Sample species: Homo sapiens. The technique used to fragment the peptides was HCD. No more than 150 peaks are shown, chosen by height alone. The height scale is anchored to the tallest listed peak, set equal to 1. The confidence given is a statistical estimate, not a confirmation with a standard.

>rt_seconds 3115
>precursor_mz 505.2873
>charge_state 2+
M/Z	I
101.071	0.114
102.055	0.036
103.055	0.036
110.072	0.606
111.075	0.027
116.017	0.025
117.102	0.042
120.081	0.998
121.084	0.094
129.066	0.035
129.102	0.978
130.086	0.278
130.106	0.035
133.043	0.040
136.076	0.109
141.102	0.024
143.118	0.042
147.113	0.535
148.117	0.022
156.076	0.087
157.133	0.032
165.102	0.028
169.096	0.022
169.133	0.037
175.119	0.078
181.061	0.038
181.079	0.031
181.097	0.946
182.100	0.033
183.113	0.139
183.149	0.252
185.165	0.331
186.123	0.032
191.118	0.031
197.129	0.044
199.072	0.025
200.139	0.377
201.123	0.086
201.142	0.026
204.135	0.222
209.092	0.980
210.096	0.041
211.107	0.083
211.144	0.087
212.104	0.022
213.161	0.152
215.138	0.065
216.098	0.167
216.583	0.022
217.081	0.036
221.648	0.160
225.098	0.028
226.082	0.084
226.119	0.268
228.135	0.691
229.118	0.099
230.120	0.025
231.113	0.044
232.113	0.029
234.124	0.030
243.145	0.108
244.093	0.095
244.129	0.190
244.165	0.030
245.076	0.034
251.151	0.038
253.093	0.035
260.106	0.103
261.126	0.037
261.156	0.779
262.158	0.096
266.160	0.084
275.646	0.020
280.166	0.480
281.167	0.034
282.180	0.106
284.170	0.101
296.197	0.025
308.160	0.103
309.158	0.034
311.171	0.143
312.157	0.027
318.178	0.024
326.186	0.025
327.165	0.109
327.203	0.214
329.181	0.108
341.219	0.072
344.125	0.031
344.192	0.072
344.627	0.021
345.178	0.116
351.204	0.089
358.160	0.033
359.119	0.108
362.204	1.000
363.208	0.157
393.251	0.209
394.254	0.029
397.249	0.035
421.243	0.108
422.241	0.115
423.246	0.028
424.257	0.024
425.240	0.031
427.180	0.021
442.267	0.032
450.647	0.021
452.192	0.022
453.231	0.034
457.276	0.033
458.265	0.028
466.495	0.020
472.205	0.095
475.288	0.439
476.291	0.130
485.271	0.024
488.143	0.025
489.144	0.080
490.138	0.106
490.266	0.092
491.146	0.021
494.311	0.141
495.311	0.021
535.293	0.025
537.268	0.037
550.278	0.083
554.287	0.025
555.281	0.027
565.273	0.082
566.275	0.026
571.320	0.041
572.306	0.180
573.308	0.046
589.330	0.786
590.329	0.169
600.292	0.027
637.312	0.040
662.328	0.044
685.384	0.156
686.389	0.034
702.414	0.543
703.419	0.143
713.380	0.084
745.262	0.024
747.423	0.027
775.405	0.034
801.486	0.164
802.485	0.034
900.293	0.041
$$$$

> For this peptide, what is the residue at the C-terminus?
K, lysine.

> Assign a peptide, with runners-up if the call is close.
{"[Gln->pyro-Glu]-QPVLNITNK": "99%"}

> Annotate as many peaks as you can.
362.204 = y3; 209.092 = b2; 129.102 = y1-18; 181.097 = a2; 589.330 = y5; 261.156 = y2; 228.135 = internal LN; 702.414 = y6; 147.113 = y1; 280.166 = a3; 475.288 = y4; 200.139 = internal LN-28; 185.165 = internal VL-28; 130.086 = y1-17; 327.203 = internal VLN; 393.251 = a4; 244.129 = y2-17; 572.306 = y5-17; 590.329 = y5 iso1; 216.098 = internal TN; 801.486 = y7; 363.208 = y3 iso1; 685.384 = y6-17; 213.161 = internal VL; 703.419 = y6 iso1; 311.171 = internal NIT-18; 476.291 = y4 iso1; 345.178 = y3-17; 101.071 = imm(Q); 329.181 = internal NIT; 243.145 = y2-18; 421.243 = b4; 308.160 = b3; 262.158 = y2 iso1; 341.219 = internal LNI; 344.192 = y3-18; 215.138 = internal IT; 573.308 = y5-17 iso1; 197.129 = internal PV; 210.096 = b2 iso1; 571.320 = y5-18; 169.133 = internal PV-28; 130.106 = y1-18 iso1; 686.389 = y6-17 iso1; 281.167 = a3 iso1; 802.485 = y7 iso1; 182.100 = a2 iso1; 457.276 = y4-18; 442.267 = internal LNIT; 394.254 = a4 iso1; 458.265 = y4-17; 201.142 = internal LN-28 iso1; 535.293 = b5; 424.257 = internal PVLN; 148.117 = y1 iso1

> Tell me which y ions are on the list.
y1, y2, y3, y4, y5, y6 and y7.

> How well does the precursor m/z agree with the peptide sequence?
Taking 505.2875 as the calculated m/z, the error equals -0.3 ppm.

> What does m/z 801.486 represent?
Assignment for m/z 801.486: y7, i.e. the last 7 residues (VLNITNK), charge 1+.